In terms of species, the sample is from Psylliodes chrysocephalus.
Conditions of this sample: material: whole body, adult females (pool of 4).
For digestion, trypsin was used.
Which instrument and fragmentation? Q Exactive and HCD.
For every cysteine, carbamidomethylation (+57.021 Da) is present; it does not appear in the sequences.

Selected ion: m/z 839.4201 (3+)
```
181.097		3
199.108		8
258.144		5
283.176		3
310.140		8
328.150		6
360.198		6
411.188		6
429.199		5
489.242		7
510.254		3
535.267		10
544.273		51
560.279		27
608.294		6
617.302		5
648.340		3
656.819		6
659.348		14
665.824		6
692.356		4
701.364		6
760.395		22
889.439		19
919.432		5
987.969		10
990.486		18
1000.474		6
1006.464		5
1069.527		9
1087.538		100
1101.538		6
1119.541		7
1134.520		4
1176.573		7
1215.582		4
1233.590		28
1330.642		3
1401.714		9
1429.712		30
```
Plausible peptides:
1) VGTFFTEHSLGGPVPTETVAENAR | high
Formula: C111H170N30O37
Calculated monoisotopic mass: 2515.2343 Da
Explained intensity: 91%
Bond coverage: 15 of 23
From protein: Uncharacterized protein (PSYICH_LOCUS665, A0A9P0CKB1)
Protein positions: 340-363
Peak identities:
PT-H2O internal: 181.097
PT internal: 199.108
b3: 258.144
PTE-H2O internal: 310.140
PTE internal: 328.150
y3: 360.198
PTET internal: 429.199
y4: 489.242
y10-H2O++: 535.267
y10++: 544.273
y5: 560.279
b12-H2O++: 608.294
b12++: 617.302
b13-H2O++: 656.819
y6: 659.348
b13++: 665.824
y7: 760.395
y8: 889.439
b8: 919.432
y9: 990.486
b9: 1006.464
y10-H2O: 1069.527
y10: 1087.538
b10-H2O: 1101.538
b10: 1119.541
b11: 1176.573
b12-H2O: 1215.582
b12: 1233.590
b13: 1330.642
a14: 1401.714
b14: 1429.712